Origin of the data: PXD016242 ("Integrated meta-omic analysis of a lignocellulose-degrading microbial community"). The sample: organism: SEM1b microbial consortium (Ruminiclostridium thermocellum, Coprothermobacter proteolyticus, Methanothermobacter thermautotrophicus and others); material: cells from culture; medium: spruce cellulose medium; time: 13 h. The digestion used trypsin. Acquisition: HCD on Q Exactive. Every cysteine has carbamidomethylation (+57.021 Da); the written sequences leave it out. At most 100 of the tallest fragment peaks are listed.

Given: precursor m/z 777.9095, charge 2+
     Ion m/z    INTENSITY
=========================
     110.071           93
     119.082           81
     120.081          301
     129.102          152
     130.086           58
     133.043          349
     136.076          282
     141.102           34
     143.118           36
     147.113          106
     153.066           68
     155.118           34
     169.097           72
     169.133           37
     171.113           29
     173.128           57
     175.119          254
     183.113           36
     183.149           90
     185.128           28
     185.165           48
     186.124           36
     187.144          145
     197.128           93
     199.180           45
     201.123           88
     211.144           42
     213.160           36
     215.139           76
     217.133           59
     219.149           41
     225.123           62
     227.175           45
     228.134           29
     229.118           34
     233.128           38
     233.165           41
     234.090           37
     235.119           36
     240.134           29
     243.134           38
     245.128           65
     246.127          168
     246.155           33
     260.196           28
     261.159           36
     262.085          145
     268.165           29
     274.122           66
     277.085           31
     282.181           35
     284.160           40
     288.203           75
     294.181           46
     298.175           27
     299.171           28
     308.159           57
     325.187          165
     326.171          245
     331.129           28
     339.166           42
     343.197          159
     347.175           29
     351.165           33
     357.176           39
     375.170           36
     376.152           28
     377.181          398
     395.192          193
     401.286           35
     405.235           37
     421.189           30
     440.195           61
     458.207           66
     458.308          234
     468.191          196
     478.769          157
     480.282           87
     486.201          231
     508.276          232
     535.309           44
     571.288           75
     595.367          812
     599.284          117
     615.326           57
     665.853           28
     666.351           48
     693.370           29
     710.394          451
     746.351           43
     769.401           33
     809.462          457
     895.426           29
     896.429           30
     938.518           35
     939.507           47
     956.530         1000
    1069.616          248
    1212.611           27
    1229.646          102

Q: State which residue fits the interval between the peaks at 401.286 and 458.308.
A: The observed gap, 57.022, agrees with the residue mass of glycine (G), 57.021.

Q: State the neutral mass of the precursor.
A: The expression (m/z − 1.00728) × 2 evaluates to 1553.804 Da.

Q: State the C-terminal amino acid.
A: R, arginine.

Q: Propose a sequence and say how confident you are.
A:
1. [Gln->pyro-Glu]-QLTCIFVDHGLLR (0.99)

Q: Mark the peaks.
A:
175.119: y1 +R
288.203: y2 +L
401.286: y3 +L
458.308: y4 +G
595.367: y5 +H
710.394: y6 +D
809.462: y7 +V
405.235: y7^2+
956.530: y8 +F
478.769: y8^2+
1069.616: y9 +I
535.309: y9^2+
1229.646: y10 +C
615.326: y10^2+
665.853: y11^2+ +T
225.123: b2 +[Gln->pyro-Glu]-QL
326.171: b3 +T
486.201: b4 +C
599.284: b5 +I
746.351: b6 +F
693.370: y6-17
938.518: y8-18
939.507: y8-17
1212.611: y10-17
308.159: b3-18
468.191: b4-18
197.128: a2
298.175: a3
458.207: a4
571.288: a5
769.401: precursor-17^2+
143.118: internal-GL-28
171.113: internal-GL
187.144: internal-LT-28
199.180: internal-LL-28
215.139: internal-LT
227.175: internal-LL
233.165: internal-IF-28
234.090: internal-TC-28
246.127: internal-CI-28
261.159: internal-IF
262.085: internal-TC
274.122: internal-CI
375.170: internal-LTC
421.189: internal-CIF
110.071: imm H
120.081: imm F
133.043: imm C(cam)

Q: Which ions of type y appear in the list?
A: y1, y2, y3, y4, y5, y6, y7, y8, y9, y10 and y11.

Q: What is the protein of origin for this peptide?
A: GMP synthase [glutamine-hydrolyzing] (guaA, A3DCD4, Acetivibrio thermocellus), residues 242 to 254.

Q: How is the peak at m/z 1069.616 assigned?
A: Identity of m/z 1069.616: y9 - the last 9 residues (IFVDHGLLR), charge 1+.